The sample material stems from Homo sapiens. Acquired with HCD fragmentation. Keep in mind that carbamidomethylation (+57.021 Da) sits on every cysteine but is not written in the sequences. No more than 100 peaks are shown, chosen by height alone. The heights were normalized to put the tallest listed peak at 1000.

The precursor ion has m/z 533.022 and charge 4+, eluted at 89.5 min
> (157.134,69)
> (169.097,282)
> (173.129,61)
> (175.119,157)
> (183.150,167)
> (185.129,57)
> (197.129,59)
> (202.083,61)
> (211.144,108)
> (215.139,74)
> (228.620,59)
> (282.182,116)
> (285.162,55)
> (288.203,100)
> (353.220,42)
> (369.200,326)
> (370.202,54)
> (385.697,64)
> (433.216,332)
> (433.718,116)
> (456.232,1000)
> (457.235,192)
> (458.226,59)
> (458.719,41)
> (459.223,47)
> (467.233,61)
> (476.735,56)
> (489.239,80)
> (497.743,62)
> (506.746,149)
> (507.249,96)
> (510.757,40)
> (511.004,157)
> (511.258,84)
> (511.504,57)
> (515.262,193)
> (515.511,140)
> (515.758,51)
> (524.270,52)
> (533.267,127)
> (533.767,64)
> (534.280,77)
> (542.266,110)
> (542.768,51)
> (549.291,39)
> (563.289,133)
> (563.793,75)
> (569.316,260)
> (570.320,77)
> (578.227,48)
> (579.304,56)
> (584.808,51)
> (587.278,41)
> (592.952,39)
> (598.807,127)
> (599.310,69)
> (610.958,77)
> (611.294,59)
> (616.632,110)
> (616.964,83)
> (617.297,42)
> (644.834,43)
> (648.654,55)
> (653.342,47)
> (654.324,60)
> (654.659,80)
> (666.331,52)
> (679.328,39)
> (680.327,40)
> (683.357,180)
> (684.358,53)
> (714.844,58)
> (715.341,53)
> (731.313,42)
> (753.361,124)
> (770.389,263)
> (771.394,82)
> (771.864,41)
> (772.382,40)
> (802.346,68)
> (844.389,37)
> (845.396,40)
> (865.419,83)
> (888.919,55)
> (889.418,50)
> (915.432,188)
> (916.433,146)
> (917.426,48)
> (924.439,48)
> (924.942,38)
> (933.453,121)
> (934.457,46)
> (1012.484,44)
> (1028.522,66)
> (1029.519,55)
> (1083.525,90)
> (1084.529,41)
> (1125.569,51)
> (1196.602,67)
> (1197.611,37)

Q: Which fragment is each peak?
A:
* 175.12 = y1
* 369.20 = y3
* 456.23 = y4
* 228.62 = y4++
* 569.32 = y5
* 285.16 = y5++
* 683.36 = y6
* 770.39 = y7
* 385.70 = y7++
* 933.45 = y8
* 467.23 = y8++
* 714.84 = y13++
* 771.86 = y14++
* 845.40 = y15++
* 888.92 = y16++
* 592.95 = y16+++
* 924.44 = y17++
* 616.63 = y17+++
* 654.32 = y18+++
* 169.10 = b2
* 282.18 = b3
* 353.22 = b4
* 1012.48 = b10
* 506.75 = b10++
* 1083.53 = b11
* 542.27 = b11++
* 1196.60 = b12
* 598.81 = b12++
* 680.33 = b13++
* 666.33 = y6-NH3
* 753.36 = y7-NH3
* 915.43 = y8-H2O
* 458.23 = y8-H2O++
* 458.72 = y8-NH3++
* 1028.52 = y9-H2O
* 515.26 = y9-NH3++
* 497.74 = b10-H2O++
* 157.13 = int. LA-CO
* 183.15 = int. PL-CO
* 185.13 = int. LA
* 202.08 = int. SN
* 211.14 = int. PL
* 370.20 = y3 13C
* 457.24 = y4 13C
* 459.22 = y8-NH3++ 13C
* 507.25 = b10++ 13C
* 542.77 = b11++ 13C
* 570.32 = y5 13C
* 599.31 = b12++ 13C
* 616.96 = y17+++ 13C
* 617.30 = y17+++ 13C2
* 654.66 = y18+++ 13C
* 684.36 = y6 13C
* 715.34 = y13++ 13C
* 771.39 = y7 13C
* 889.42 = y16++ 13C
* 916.43 = y8-H2O 13C
* 924.94 = y17++ 13C
* 934.46 = y8 13C
* 1029.52 = y9-H2O 13C
* 1084.53 = b11 13C
* 1197.61 = b12 13C

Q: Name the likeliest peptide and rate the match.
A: APLASFNHSSALYSNLSGHR (confidence 99%)

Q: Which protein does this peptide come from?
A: Synemin (SYNM, O15061), residues 363 to 382.